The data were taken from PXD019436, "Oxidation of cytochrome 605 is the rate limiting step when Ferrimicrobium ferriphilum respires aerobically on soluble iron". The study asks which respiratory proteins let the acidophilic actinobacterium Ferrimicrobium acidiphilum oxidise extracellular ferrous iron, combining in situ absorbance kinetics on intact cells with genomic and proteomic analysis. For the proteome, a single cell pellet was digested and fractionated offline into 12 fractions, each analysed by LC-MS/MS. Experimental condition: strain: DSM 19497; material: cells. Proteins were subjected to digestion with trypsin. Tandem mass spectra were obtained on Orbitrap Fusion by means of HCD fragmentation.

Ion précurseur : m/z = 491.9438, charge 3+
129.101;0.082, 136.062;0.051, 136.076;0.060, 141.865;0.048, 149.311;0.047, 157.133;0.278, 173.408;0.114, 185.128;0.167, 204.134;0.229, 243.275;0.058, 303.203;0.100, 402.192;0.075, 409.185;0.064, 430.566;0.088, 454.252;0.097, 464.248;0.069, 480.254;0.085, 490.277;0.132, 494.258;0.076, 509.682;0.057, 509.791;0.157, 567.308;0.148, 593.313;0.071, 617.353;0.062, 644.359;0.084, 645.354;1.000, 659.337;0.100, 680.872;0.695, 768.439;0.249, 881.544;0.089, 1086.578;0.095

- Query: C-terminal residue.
  It is lysine (K).

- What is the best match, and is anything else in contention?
  1. LAGVDHIHAGTVVGK, probability 99%

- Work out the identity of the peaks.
  y(1)-H2O+ 129.101
a(2)+ 157.133
b(2)+ 185.128
y(2)+ 204.134
y(3)+ 303.203
internal-GVDH 409.185
y(14)+++ 454.252
y(10)++ 509.791
y(11)++ 567.308
y(13)++ 645.354
y(14)++ 680.872
y(8)+ 768.439